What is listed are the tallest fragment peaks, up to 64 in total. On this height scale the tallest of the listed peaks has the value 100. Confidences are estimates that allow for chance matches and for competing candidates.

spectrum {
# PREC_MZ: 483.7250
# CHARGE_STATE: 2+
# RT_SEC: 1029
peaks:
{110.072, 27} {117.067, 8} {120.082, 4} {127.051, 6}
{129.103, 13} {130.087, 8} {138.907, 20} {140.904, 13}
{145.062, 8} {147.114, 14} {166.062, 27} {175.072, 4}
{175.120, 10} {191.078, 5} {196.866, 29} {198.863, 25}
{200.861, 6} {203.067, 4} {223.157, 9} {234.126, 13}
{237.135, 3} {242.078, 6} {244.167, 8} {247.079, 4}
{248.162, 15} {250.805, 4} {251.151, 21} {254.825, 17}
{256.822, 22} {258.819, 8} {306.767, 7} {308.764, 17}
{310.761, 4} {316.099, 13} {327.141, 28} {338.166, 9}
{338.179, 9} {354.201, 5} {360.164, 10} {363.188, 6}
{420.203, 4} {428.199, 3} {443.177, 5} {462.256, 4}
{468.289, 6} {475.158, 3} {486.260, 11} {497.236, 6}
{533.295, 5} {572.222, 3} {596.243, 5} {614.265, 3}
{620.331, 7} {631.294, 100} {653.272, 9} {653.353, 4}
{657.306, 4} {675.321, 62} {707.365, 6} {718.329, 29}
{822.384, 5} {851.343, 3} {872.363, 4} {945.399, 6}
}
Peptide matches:
* GSDSSAVDTK (confidence 90%)
PTMs: none
Matched intensity: 15%
Backbone bonds with an ion: 8 of 9
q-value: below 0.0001
Organism: Candida albicans
Stretches of unproven order: G1-S2
Peak labels:
- 117.07: a2
- 127.05: b2-H2O
- 129.10: y1-H2O
- 130.09: y1-NH3
- 145.06: b2
- 147.11: y1
- 242.08: b3-H2O
- 248.16: y2
- 363.19: y3
- 462.26: y4
- 533.30: y5
- 620.33: y6
- 707.37: y7
- 822.38: y8

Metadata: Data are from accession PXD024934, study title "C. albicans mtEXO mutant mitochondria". The analysed material came from Candida albicans. Sample details: material: isolated mitochondria; extract: FASP trypsin digest. Proteolysis: trypsin. Spectra were acquired by HCD fragmentation; the instrument was LTQ Orbitrap Elite.